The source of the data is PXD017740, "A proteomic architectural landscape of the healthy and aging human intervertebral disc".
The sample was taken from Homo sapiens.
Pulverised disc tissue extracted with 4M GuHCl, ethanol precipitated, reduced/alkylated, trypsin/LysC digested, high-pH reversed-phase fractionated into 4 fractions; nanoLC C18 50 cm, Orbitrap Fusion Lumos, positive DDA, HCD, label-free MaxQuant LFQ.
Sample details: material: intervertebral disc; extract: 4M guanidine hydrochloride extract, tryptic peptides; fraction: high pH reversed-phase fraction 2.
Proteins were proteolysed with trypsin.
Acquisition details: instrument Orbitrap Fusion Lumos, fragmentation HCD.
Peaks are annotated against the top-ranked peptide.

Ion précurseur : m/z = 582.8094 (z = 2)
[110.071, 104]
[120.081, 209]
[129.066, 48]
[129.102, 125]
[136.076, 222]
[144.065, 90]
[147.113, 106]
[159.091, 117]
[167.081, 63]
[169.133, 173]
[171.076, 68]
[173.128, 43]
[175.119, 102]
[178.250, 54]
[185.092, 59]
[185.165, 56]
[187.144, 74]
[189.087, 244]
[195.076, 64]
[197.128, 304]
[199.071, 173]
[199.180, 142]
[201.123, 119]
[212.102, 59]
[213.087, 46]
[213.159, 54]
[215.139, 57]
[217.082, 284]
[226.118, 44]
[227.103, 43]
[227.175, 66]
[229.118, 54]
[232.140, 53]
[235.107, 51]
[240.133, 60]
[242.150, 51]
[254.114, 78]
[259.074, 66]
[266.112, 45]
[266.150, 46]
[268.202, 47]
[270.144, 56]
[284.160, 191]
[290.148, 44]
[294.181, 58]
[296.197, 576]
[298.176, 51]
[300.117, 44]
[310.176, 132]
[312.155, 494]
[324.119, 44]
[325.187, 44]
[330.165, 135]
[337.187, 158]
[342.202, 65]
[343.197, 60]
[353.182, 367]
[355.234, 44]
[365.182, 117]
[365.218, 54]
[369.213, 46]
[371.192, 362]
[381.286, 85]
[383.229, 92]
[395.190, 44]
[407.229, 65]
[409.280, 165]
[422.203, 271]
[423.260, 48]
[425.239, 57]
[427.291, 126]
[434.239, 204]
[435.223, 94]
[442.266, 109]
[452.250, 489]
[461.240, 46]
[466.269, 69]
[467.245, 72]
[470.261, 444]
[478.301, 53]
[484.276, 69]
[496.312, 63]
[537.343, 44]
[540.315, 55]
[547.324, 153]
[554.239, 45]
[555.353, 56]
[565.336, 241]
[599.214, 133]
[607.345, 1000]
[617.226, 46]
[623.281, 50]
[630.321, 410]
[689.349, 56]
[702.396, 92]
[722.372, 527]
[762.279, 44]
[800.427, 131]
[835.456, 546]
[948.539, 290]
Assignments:
y1+: 147.113
y2+: 310.176
y3+: 423.260
y5+: 607.345
y6+: 722.372
y7+: 835.456
y8+: 948.539
b2+: 217.082
b3+: 330.165
y1-H2O+: 129.102
b2-H2O+: 199.071
b3-H2O+: 312.155
b4-H2O+: 425.239
a2+: 189.087
int. PSL: 298.176
int. DPS: 300.117
int. LLD: 342.202
int. PSLY: 461.240
imm Y: 136.076
Peptide matches:
1. DTLLDPSLYK, 99%
Modifications: none; Matched intensity: 34%; Bond coverage: 7 of 9; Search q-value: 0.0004; Protein match: Cartilage intermediate layer protein 1 (CILP, O75339); Position in protein: 347-356; Taxon: Homo sapiens; Neutral mass: 1163.604 Da; Peptide ends: one end was not made by the enzyme; Order not shown by the fragments: D1-T2, P6-S7